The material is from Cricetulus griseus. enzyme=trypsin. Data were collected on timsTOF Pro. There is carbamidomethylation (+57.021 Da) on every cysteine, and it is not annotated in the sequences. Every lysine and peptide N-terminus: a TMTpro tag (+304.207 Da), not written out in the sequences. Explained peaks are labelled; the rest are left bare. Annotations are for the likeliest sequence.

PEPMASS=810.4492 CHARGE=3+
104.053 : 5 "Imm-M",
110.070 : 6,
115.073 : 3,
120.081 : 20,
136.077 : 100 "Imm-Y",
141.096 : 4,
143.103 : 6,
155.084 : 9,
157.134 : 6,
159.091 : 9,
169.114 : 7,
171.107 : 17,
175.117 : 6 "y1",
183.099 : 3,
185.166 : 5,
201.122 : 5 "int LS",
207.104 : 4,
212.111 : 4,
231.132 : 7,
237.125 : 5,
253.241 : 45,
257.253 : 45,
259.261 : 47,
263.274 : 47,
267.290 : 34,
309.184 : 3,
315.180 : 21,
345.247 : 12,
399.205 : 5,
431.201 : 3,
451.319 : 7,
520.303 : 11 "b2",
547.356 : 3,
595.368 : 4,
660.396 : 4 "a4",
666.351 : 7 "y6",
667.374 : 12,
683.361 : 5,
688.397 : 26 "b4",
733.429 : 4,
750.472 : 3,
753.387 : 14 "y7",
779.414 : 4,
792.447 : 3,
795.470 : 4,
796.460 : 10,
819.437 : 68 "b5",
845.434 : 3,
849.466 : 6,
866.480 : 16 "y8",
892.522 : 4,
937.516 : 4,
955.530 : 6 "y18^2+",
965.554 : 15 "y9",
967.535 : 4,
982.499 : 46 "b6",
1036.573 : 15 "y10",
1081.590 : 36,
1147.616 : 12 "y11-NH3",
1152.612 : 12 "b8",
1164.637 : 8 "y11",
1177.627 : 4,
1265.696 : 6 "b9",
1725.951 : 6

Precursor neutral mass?
M = (m/z − 1.00728) × 3 = 2428.326 Da.

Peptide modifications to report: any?
No modification to report.

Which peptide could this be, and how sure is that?
NTPAMYVAIQAVLSLYASGR [90%]